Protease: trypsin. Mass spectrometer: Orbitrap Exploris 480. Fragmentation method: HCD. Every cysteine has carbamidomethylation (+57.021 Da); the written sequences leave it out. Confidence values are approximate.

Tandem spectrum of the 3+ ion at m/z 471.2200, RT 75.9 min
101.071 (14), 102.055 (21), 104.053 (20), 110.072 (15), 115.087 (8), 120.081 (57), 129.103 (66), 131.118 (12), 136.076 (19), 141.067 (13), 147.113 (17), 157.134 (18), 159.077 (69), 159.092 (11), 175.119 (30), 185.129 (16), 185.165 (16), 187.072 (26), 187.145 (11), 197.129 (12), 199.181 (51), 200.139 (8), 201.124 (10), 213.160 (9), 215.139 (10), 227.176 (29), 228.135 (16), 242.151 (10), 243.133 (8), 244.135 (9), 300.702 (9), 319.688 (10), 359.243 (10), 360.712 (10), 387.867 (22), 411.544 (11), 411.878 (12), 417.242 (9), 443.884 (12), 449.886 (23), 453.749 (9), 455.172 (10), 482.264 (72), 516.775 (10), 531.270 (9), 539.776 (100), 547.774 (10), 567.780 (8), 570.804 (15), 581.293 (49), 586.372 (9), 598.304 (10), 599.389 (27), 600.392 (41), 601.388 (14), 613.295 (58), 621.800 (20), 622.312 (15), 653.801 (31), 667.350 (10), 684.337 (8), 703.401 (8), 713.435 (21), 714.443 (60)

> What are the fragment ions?
* 175.119 = y1
* 417.242 = y3
* 360.712 = y5++
* 453.749 = y6++
* 482.264 = y7++
* 539.776 = y8++
* 613.295 = y9++
* 187.072 = b2
* 581.293 = y9-CH4SO++
* 159.077 = a2
* 449.886 = p-CH4SO+++
* 102.055 = imm E
* 104.053 = imm M
* 120.081 = imm F
* 159.092 = imm W

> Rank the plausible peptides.
DAM(ox)DGWFRLER - very strong, 99%

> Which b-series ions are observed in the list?
b2.

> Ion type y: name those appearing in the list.
y1, y3, y5, y6, y7, y8 and y9.

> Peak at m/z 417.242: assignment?
At m/z 417.242 the ion is y3, which denotes the last 3 residues (LER), charge 1+.